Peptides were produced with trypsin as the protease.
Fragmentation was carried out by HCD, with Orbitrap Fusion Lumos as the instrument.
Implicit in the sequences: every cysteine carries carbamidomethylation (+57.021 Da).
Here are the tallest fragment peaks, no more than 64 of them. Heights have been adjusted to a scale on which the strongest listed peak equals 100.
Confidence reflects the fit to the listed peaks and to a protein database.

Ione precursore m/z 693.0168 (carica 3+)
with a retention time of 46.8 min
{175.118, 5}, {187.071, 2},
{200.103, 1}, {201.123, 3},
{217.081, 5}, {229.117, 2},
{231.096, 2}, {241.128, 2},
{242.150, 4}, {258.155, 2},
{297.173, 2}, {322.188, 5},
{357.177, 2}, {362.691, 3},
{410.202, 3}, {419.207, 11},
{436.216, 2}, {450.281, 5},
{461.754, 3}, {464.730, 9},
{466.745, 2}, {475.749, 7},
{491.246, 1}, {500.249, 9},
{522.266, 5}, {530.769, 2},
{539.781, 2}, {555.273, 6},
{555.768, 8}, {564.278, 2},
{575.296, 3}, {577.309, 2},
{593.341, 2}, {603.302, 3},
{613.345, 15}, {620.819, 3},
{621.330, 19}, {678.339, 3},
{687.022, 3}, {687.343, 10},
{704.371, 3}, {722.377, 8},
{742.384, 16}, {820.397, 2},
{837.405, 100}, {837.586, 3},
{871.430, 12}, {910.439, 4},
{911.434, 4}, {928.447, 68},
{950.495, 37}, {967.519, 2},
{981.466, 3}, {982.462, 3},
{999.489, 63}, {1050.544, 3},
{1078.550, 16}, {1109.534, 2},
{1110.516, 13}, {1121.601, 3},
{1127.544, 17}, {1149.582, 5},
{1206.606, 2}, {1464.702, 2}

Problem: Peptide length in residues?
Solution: 17 residues in total.

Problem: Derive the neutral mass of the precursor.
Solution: That works out to 2076.029 Da: (m/z − 1.00728) × 3.

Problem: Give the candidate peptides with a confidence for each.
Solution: TRYTVTDLQAGEEYKFR
Probability correct: 0.99
Competing matches: none

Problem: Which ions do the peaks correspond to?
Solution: 837.405 is b(7); 928.447 is y(7); 999.489 is y(8); 950.495 is b(8); 621.330 is b(5); 1127.544 is y(9); 742.384 is y(5); 1078.550 is b(9); 613.345 is y(4); 1110.516 is y(9)-NH3; 871.430 is y(6); 419.207 is b(7)++; 687.343 is prec-NH3+++; 500.249 is y(8)++; 464.730 is y(7)++; 722.377 is b(6); 555.768 is y(9)-NH3++; 475.749 is b(8)++; 555.273 is y(9)-H2O++; 450.281 is y(3); 175.118 is y(1); 522.266 is b(4); 322.188 is y(2); 1149.582 is b(10); 217.081 is int. TD; 911.434 is y(7)-NH3; 910.439 is y(15)++; 242.150 is int. LQ; 678.339 is y(11)++; 982.462 is y(8)-NH3; 201.123 is int. TV; 362.691 is y(5)-H2O++; 620.819 is y(10)++; 575.296 is b(10)++; 687.022 is prec-H2O+++; 410.202 is b(7)-H2O++; 981.466 is y(8)-H2O; 704.371 is b(6)-H2O; 564.278 is y(9)++; 1464.702 is b(13); 241.128 is b(2)-NH3; 539.781 is b(9)++; 258.155 is b(2); 187.071 is int. GE; 1206.606 is b(11); 1109.534 is y(9)-H2O; 530.769 is b(9)-H2O++; 229.117 is int. DL; 820.397 is b(7)-NH3; 436.216 is y(6)++; 466.745 is b(8)-H2O++; 357.177 is int. DLQ; 593.341 is a(5); 491.246 is y(8)-H2O++; 200.103 is int. QA

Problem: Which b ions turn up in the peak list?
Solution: b2, b4, b5, b6, b7, b8, b9, b10, b11 and b13.

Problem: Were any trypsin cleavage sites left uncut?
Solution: It contains 2, located after R2 and K15.

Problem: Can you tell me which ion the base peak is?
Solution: Peak m/z 837.405 -> b(7): the first 7 residues (TRYTVTD), charge 1+.

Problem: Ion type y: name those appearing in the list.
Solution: y1, y2, y3, y4, y5, y6, y7, y8, y9, y10, y11 and y15.